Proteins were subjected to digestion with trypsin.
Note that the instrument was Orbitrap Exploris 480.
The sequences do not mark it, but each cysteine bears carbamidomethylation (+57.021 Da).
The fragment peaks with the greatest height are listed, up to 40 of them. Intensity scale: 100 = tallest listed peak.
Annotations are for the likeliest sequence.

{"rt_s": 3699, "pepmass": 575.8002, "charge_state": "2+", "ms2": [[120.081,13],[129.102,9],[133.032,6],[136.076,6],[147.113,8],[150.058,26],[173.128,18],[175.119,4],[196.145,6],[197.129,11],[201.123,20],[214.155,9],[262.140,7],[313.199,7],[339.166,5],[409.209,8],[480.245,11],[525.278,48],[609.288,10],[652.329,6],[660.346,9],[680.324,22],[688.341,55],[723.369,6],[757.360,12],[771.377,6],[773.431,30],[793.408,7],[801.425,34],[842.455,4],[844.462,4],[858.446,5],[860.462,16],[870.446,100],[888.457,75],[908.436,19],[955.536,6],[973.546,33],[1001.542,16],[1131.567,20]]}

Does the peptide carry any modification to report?
No modifications to list.

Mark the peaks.
- 150.058: y1 +M
- 313.199: b3 +VGR
- 525.278: b5 +PD
- 688.341: b6 +Y
- 801.425: b7 +I
- 888.457: b8 +S
- 1001.542: b9 +L
- 870.446: b8-H2O
- 129.102: a2
- 660.346: a6
- 773.431: a7
- 860.462: a8
- 973.546: a9
- 173.128: IS-CO internal
- 201.123: IS internal
- 136.076: imm. Y

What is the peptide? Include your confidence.
VGRPDYISLM, firm, 99%

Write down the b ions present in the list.
b3, b5, b6, b7, b8 and b9.

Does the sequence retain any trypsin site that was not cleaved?
The peptide contains none.

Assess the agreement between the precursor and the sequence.
Calculation gives m/z 575.7999, hence an error of +0.5 ppm.